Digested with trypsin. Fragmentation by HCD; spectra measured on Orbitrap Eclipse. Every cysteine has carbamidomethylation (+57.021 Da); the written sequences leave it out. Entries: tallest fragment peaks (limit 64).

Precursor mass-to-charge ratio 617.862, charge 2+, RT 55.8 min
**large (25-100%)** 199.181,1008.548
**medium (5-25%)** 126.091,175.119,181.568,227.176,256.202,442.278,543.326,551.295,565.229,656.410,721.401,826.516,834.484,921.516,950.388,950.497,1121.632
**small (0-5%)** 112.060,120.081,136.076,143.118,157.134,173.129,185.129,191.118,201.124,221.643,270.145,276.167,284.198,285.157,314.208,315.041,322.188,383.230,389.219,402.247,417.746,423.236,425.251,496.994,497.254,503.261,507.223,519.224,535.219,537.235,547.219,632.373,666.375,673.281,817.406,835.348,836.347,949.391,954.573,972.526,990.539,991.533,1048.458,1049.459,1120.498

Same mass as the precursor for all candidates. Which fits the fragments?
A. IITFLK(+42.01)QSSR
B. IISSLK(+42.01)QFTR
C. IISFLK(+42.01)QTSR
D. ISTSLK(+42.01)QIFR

IISSLK(+42.01)QFTR, labeled B. Number of matched b and y ions: 4 for A, 12 for B, 6 for C and 4 for D.

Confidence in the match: confident
Ions assigned: y8 (1008.548); a2 (199.181); K(ac)-NH3 immonium (126.091); y5 (721.401); y7 (921.516); b2 (227.176); y1 (175.119); y4 (551.295); y6 (834.484); y9 (1121.632); internal LK(+42.01)-CO (256.202); F immonium (120.081); y3 (423.236); K(ac) immonium (143.118); internal IS (201.124); internal LK(+42.01) (284.198); y2 (276.167); internal IS-CO (173.129); y8-H2O (990.539); b4-H2O (383.230); b3 (314.208); y6++ (417.746)